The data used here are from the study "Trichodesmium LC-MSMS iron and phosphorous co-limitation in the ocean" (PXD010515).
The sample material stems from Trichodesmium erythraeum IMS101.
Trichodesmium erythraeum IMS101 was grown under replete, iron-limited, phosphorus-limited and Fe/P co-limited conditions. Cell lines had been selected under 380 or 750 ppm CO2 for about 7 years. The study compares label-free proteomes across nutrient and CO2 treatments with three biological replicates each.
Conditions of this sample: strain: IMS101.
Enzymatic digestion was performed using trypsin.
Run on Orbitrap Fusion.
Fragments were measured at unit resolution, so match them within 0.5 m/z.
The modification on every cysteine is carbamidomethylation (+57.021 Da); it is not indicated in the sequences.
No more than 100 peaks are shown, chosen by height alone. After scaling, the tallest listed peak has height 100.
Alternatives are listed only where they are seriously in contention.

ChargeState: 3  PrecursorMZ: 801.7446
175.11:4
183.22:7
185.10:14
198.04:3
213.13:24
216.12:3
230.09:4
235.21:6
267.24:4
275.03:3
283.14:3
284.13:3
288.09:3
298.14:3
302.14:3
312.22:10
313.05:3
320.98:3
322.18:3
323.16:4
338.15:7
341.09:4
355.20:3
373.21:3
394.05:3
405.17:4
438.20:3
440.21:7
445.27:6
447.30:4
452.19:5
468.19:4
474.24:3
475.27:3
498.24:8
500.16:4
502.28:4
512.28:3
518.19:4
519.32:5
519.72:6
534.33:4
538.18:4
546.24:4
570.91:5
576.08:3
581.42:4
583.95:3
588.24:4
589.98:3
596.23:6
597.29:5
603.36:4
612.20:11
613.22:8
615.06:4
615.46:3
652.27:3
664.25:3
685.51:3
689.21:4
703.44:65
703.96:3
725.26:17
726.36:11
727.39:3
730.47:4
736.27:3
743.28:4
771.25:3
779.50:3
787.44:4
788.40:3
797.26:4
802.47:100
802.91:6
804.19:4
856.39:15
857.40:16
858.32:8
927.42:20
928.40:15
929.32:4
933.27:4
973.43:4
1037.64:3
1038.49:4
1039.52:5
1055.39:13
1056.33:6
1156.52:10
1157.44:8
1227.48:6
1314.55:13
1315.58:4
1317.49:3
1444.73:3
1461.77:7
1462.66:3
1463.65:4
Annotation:
175.11 y1 +R
338.15 y2 +Y
498.24 y3 +C
612.20 y4 +N
725.26 y5 +I
856.39 y6 +M
927.42 y7 +A
1055.39 y8 +Q
1156.52 y9 +T
1227.48 y10 +A
1314.55 y11 +S
1461.77 y12 +F
213.13 b2 +IV
312.22 b3 +V
685.51 b6 +YPL
185.10 a2
284.13 a3
447.30 a4
928.40 y7 isotope
1056.33 y8 isotope
1157.44 y9 isotope
1315.58 y11 isotope
1462.66 y12 isotope
Peptide call: IVVYPLSGLFSATQAMINCYR
Match confidence: high, 99%
Close rivals: n/a
Calculated mass: 2402.2127 Da
Precursor mass error: -0.3 ppm
Explained intensity: 32%
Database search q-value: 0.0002
Protein: 2-methylisocitrate lyase (Tery_4268, Q10WV9)
Residues: 229-249
Species: Trichodesmium erythraeum
Precursor neutral mass: 2402.212 Da
Stretches of unproven order: I1-V2, Y4-L6, S7-L9